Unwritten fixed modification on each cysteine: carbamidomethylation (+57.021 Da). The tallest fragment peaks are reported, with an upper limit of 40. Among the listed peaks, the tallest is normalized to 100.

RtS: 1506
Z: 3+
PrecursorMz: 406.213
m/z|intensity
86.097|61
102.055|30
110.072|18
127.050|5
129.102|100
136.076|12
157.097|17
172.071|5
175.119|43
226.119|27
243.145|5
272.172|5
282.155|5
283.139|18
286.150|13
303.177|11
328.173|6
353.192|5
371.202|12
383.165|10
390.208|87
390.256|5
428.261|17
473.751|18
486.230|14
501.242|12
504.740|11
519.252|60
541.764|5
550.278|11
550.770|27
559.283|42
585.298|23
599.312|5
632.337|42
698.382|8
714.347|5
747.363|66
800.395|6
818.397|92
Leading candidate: VGNKADLESQR
Match confidence: 99%
Theoretical neutral mass: 1215.6208 Da
Annotated peaks:
m/z 175.119: y(1)
m/z 303.177: y(2)
m/z 390.208: y(3)
m/z 519.252: y(4)
m/z 632.337: y(5)
m/z 747.363: y(6)
m/z 818.397: y(7)
m/z 473.751: y(8)²⁺
m/z 559.283: y(10)²⁺
m/z 157.097: b(2)
m/z 585.298: b(6)
m/z 698.382: b(7)
m/z 286.150: y(2)-NH3
m/z 501.242: y(4)-H2O
m/z 800.395: y(7)-H2O
m/z 550.278: y(10)-H2O²⁺
m/z 550.770: y(10)-NH3²⁺
m/z 129.102: a(2)
m/z 243.145: a(3)
m/z 172.071: internal GN
m/z 371.202: internal GNKA
m/z 86.097: imm L/I
m/z 102.055: imm E

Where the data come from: Organism: Homo sapiens. The sample: material: lung tissue; clinical group: adjacent non-malignant lung tissue; method: nanoLC-MS/MS, Q Exactive Plus, data-dependent, label-free. These are HCD spectra.